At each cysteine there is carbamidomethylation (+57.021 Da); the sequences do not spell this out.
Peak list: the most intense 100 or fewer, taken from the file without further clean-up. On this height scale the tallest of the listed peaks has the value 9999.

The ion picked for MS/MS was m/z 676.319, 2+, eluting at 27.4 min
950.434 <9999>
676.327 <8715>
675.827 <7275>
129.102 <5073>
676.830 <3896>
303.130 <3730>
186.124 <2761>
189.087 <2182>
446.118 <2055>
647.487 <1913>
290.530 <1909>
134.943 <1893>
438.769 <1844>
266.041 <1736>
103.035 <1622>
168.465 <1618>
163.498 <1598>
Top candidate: TSNVSGDSTDQIK, probability 90%
Modifications: none; Formula: C53H90N16O25; Monoisotopic mass: 1350.6263 Da; Intensity explained: 35%; Bonds covered: 3 of 12; Source protein: Retroelement silencing factor 1 (Resf1, Q5DTW7); Protein positions: 861-873; Taxon: Mus musculus; Neutral mass: 1350.623 Da; Order not shown by the fragments: T1-S2, S5-K13
Peak assignments:
ion	m/z
y1-H2O	129.102
b2	189.087
b3	303.130
y9	950.434

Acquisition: The sample was taken from Mus musculus. Sample details: strain: E14 mouse embryonic stem cells; material: cell lysate; genotype: stable expression of human PADI4; extract: cyclic peptide pull-down. The sample was digested using trypsin. These are HCD spectra acquired on Q Exactive.